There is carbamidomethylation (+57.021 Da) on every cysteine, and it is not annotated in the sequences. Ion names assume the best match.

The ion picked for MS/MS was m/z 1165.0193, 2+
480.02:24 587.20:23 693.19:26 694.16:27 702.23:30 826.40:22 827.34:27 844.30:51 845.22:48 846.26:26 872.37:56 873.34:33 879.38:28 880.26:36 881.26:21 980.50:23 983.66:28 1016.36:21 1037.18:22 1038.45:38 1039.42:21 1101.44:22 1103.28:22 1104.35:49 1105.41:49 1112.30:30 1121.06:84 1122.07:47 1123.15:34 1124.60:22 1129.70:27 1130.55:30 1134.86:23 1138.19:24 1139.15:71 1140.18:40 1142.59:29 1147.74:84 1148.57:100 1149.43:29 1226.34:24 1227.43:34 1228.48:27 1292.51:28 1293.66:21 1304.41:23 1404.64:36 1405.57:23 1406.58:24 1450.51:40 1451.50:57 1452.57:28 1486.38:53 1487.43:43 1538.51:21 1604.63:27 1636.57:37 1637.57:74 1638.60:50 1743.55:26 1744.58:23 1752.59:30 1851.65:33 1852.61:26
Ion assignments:
mz,ion
693.19,y6
879.38,y8
1037.18,y10
1138.19,y11
587.20,b5
844.30,b7
1104.35,b9
1292.51,b11
1450.51,b13
1636.57,b15
826.40,b7-H2O
827.34,b7-NH3
1293.66,b11 iso1
Sequences that fit:
1) WLATDKEPYSTSASVDVDCNA | fairly high
Bonds covered: 7 of 20 | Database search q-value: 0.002 | Precursor neutral mass: 2328.024 Da | Peptide ends: one end was not made by the enzyme

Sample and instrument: Digestion enzyme: trypsin. Fragmentation type: CID. Fragment tolerance: 0.5 m/z.